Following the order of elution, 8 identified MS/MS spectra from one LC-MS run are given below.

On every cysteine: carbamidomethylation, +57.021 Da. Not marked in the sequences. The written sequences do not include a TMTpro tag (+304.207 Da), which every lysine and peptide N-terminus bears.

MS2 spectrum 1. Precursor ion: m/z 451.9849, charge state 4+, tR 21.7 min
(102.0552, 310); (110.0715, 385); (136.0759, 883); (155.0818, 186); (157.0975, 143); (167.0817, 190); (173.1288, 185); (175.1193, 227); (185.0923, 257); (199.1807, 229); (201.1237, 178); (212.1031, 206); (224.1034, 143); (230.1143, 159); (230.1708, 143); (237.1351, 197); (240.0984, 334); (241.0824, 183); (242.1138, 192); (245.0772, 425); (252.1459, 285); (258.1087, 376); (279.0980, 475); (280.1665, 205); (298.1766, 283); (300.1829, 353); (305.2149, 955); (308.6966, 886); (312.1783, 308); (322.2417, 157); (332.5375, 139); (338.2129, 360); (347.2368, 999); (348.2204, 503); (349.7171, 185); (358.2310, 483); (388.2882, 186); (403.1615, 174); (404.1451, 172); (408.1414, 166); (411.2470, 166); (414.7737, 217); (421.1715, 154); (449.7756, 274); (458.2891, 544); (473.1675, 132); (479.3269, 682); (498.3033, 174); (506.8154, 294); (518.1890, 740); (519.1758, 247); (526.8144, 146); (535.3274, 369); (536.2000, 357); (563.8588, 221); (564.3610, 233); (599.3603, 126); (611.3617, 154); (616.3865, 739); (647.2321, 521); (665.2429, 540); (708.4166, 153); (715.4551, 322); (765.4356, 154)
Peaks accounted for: {"305.2149": "whole tag", "136.0759": "immonium Y", "110.0715": "immonium H", "102.0552": "immonium E", "312.1783": "y2", "175.1193": "y1", "411.2470": "y3", "765.4356": "y7", "611.3617": "y5", "708.4166": "y6"}
ID: QEYDEAGPSIVHR - 90%

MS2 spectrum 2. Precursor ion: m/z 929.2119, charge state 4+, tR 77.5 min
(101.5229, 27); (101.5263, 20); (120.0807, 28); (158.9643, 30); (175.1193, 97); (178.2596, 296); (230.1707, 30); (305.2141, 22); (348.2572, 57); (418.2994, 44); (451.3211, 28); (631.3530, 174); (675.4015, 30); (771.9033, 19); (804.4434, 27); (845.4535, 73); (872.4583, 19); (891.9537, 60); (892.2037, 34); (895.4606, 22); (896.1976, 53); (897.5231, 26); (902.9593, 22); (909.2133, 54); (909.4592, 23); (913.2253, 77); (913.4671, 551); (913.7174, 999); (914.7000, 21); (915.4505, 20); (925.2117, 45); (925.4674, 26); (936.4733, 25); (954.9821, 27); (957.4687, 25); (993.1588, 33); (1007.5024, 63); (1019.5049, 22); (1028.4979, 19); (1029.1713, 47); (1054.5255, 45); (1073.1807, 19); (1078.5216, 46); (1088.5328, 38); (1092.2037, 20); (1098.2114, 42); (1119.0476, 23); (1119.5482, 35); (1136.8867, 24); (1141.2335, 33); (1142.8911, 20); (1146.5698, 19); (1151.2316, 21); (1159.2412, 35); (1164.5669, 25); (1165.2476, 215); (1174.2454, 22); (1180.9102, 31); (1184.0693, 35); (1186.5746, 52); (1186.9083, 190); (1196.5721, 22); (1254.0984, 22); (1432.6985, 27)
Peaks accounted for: {"631.3530": "y6", "175.1193": "y1", "845.4535": "y8", "1054.5255": "b15++", "418.2994": "b1", "1088.5328": "y10", "1119.5482": "y20++ isotope", "675.4015": "b3", "120.0807": "immonium F", "804.4434": "b4", "1119.0476": "y20++", "305.2141": "whole tag", "1028.4979": "b23+++"}
ID: LQEEM(+15.99)LQREEAESTLQSFRQDVDNASLAR - 90%

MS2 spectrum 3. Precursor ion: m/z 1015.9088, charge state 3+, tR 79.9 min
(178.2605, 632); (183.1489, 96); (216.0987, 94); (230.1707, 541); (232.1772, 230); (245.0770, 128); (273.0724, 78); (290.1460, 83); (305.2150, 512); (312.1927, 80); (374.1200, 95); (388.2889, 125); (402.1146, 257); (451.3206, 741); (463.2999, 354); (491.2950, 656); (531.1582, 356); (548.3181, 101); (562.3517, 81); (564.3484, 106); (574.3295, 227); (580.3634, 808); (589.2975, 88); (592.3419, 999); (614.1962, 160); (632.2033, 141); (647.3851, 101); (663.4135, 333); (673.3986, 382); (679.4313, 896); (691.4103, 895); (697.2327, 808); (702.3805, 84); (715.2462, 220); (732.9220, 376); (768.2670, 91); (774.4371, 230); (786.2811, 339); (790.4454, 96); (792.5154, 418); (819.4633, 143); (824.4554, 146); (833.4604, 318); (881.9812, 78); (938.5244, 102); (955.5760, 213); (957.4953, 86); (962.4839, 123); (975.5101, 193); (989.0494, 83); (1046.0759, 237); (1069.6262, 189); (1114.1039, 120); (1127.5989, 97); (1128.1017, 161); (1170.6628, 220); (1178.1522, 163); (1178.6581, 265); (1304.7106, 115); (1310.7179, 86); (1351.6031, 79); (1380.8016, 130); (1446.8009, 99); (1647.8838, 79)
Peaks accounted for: {"592.3419": "b2", "679.4313": "y3", "691.4103": "b3", "580.3634": "y2", "451.3206": "y1", "491.2950": "b1", "305.2150": "whole tag", "792.5154": "y4", "673.3986": "b3-H2O", "732.9220": "b7++", "463.2999": "a1", "663.4135": "a3", "833.4604": "b10++", "1178.6581": "y16++ isotope", "1046.0759": "b14++", "774.4371": "internal PEKD", "574.3295": "b2-H2O", "1170.6628": "y7", "955.5760": "y5", "1069.6262": "y6", "1178.1522": "y16++", "1128.1017": "b15++ isotope", "824.4554": "b10-H2O++", "1380.8016": "y9", "564.3484": "a2", "938.5244": "b12++", "1127.5989": "b15++", "216.0987": "internal TN", "589.2975": "internal PITNY", "702.3805": "internal PITNYI", "989.0494": "b13++", "562.3517": "y2-H2O", "312.1927": "internal PIT", "1647.8838": "b10-H2O", "881.9812": "b11++"}
ID: WTVPEKDGGSPITNYIVEK - 99%

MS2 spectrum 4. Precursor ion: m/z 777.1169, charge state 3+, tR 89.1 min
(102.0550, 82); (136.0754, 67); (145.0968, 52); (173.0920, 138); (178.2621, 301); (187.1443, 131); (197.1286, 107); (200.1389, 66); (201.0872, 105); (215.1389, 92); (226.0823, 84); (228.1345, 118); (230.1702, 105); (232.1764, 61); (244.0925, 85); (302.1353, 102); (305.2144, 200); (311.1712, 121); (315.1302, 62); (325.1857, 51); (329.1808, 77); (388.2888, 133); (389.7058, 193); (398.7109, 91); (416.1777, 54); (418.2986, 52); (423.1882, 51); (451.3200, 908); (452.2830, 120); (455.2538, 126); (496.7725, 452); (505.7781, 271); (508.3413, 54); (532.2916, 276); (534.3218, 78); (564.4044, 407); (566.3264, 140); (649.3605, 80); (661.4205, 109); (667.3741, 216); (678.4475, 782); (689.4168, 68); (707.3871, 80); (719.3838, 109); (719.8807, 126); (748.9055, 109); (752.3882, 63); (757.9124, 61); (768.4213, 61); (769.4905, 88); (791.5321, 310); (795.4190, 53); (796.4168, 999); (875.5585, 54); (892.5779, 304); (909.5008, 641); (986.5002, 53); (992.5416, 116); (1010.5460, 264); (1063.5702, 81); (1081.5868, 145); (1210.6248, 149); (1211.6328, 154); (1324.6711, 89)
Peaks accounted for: {"796.4168": "b4", "451.3200": "y1", "678.4475": "y3", "909.5008": "b5", "564.4044": "y2", "791.5321": "y4", "892.5779": "y5", "1010.5460": "b6", "667.3741": "b3", "305.2144": "whole tag", "1211.6328": "b8 isotope", "1210.6248": "b8", "1081.5868": "b7", "566.3264": "b2", "173.0920": "internal TA", "187.1443": "internal IT-CO", "311.1712": "internal NLT-H2O", "452.2830": "b1", "228.1345": "internal NL", "992.5416": "b6-H2O", "661.4205": "y3-NH3", "197.1286": "internal IT-H2O", "201.0872": "internal AE", "302.1353": "internal TAE", "215.1389": "internal IT", "1324.6711": "b9", "244.0925": "internal EN", "226.0823": "internal EN-H2O", "102.0550": "immonium E", "1063.5702": "b7-H2O", "649.3605": "b3-H2O", "329.1808": "internal NLT", "200.1389": "internal NL-CO", "315.1302": "internal AEN", "768.4213": "a4", "875.5585": "y5-NH3", "416.1777": "internal TAEN", "145.0968": "internal TA-CO"}
ID: FNTEITAENLTINLK - 99%

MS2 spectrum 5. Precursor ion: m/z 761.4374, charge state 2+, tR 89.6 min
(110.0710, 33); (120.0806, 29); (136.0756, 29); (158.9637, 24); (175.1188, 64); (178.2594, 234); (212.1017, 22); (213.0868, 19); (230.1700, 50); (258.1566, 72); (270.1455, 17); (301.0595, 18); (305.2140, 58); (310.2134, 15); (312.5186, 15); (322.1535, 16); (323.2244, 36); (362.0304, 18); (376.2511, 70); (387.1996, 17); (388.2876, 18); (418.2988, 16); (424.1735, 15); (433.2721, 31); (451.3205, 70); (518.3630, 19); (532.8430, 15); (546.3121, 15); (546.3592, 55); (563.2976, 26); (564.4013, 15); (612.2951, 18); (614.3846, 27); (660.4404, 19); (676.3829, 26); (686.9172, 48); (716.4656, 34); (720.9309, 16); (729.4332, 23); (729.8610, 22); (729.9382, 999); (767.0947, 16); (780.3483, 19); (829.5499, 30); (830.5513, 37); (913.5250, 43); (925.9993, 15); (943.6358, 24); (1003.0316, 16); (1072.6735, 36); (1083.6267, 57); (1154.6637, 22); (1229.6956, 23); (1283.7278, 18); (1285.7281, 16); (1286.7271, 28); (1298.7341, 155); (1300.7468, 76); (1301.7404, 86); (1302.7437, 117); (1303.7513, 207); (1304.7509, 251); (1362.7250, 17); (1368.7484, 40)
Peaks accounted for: {"258.1566": "y2-CH4SO", "376.2511": "b1", "175.1188": "y1", "305.2140": "whole tag", "546.3592": "b3", "716.4656": "b5", "433.2721": "b2", "829.5499": "b6", "729.4332": "precursor-CH4SO++", "518.3630": "a3", "387.1996": "y3-CH4SO", "322.1535": "y2"}
ID: AGLLGLLEEM(+15.99)R - 90%

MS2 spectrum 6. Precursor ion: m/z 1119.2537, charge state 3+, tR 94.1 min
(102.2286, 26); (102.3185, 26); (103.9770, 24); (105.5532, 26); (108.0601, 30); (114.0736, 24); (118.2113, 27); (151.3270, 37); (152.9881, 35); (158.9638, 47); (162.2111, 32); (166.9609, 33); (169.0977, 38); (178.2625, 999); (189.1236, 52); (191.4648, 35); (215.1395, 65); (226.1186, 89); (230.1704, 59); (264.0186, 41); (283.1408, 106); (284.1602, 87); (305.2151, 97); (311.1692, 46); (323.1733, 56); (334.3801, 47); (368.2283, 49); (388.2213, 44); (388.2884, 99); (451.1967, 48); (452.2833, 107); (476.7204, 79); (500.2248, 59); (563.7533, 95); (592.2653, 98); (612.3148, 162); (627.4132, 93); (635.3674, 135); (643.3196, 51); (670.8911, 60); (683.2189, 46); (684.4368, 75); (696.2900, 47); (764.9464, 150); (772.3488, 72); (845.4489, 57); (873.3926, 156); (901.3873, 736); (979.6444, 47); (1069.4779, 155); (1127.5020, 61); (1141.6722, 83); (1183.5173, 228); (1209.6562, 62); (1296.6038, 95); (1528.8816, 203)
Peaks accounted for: {"901.3873": "b4", "1183.5173": "b8", "1528.8816": "y13", "612.3148": "b2", "873.3926": "a4", "1069.4779": "b6", "764.9464": "y13++", "452.2833": "b1", "283.1408": "internal PAGG", "305.2151": "whole tag", "1296.6038": "b9", "627.4132": "internal PPK", "226.1186": "internal PAG", "684.4368": "internal PPKG", "772.3488": "b3", "845.4489": "y9", "189.1236": "y2", "388.2213": "y4"}
ID: FCCEPAGGLTSLTEPPKGPGFGVQAGL - 90%

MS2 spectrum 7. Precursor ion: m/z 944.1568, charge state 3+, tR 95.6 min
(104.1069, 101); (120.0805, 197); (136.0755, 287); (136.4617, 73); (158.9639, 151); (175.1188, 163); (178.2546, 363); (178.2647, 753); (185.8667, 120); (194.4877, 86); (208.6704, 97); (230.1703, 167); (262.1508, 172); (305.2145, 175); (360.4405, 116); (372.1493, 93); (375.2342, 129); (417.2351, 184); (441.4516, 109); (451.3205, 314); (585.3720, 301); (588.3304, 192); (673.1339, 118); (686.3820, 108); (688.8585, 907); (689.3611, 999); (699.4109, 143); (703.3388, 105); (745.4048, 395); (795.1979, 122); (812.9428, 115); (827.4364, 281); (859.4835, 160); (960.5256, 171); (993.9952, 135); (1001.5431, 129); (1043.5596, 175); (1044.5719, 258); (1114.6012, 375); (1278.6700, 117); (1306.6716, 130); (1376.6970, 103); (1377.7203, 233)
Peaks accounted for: {"689.3611": "b9++ isotope", "688.8585": "b9++", "745.4048": "b10++", "1114.6012": "y10-CH4SO", "585.3720": "y5", "136.0755": "immonium Y", "120.0805": "immonium F", "417.2351": "b4++", "305.2145": "whole tag", "1043.5596": "y9-CH4SO", "262.1508": "y2", "960.5256": "y8", "175.1188": "y1", "699.4109": "y6", "375.2342": "y3"}
ID: RGWEVLESDLYAM(+15.99)NFNPIISR - 90%

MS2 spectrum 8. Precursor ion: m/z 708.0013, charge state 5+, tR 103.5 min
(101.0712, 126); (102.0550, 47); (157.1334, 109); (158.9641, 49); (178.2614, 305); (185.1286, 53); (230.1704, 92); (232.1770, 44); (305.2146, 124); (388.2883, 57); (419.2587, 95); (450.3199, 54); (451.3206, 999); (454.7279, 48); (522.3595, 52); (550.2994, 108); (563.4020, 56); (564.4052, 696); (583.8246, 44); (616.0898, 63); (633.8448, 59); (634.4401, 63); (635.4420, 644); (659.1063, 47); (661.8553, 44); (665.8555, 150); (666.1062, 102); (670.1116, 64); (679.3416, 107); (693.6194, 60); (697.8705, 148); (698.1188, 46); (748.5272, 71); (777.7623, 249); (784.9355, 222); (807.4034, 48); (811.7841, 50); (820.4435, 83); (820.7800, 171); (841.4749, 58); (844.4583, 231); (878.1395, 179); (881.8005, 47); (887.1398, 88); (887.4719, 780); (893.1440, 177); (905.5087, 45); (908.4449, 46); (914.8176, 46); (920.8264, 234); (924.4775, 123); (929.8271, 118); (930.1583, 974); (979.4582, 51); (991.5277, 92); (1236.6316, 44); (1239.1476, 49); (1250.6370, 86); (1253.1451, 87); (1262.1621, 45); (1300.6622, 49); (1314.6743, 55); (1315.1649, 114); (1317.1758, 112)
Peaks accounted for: {"451.3206": "y1", "930.1583": "b18+++", "887.4719": "b17+++", "564.4052": "y2", "635.4420": "y3", "777.7623": "b14+++", "844.4583": "b16+++", "784.9355": "b8++", "820.7800": "b15+++", "101.0712": "immonium Q", "305.2146": "whole tag", "157.1334": "internal IA-CO", "550.2994": "b2", "679.3416": "b3", "419.2587": "b1", "991.5277": "b20+++", "748.5272": "y4", "841.4749": "b9++", "185.1286": "internal IA", "807.4034": "b4", "102.0550": "immonium E", "908.4449": "b5", "905.5087": "b10++"}
ID: NMEQTIKDLQHRLDEAEQIALK - 99%

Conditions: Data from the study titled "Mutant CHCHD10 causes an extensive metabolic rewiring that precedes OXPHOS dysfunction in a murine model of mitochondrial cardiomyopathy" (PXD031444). Material from Mus musculus was analysed. Sample conditions: material: heart. Proteolysis was carried out with trypsin. Instrument used: Orbitrap Fusion Lumos. Fragmentation used: HCD.